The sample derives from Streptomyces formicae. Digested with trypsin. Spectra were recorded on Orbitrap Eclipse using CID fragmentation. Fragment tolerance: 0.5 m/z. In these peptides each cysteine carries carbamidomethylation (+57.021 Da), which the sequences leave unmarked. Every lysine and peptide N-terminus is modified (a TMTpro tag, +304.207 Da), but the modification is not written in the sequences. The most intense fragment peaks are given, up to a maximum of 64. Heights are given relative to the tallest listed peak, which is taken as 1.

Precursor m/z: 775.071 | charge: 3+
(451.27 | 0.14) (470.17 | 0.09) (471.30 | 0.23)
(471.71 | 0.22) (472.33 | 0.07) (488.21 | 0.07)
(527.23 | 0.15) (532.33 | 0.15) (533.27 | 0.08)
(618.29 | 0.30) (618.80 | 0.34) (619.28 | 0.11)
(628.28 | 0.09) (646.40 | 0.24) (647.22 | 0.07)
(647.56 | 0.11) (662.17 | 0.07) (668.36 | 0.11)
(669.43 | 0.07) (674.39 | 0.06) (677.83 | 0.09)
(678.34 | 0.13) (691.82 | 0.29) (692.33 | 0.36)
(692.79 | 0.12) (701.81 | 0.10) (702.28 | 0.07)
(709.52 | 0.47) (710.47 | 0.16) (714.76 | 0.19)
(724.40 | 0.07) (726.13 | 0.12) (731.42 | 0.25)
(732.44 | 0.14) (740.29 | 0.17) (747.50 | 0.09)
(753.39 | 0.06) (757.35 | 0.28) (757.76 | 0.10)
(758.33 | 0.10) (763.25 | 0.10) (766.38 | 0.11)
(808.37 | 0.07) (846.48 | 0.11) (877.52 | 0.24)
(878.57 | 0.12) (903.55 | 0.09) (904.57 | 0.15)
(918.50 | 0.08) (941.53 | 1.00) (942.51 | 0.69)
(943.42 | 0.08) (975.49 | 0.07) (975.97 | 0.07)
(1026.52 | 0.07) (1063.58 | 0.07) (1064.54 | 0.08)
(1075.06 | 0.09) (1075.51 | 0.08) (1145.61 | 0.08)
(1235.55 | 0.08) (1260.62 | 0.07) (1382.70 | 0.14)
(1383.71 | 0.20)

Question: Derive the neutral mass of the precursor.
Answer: 2322.191 Da = 3 × (m/z − 1.00728).

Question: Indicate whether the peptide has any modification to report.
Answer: None.

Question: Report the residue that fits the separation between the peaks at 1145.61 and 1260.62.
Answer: A difference of 115.01 is observed; it matches aspartate (D), residue mass 115.03.

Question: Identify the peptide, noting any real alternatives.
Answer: VTGFPAWDGFPLGDALAER, probability 99%

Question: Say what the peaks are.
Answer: 941.53 y9, 942.51 y9 isotope, 709.52 b4, 692.33 b10^2+, 618.80 b9^2+, 731.42 y7, 877.52 b6, 471.71 y9^2+, 740.29 b11^2+, 710.47 b4 isotope, 1382.70 b10, 732.44 y7 isotope, 878.57 b6 isotope, 1075.06 b18^2+, 1235.55 b9, 1145.61 y11, 918.50 b15^2+, 975.49 b16^2+, 1063.58 b7, 1260.62 y12, 488.21 y4, 674.39 y6

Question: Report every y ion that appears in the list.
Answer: y4, y6, y7, y9, y11 and y12.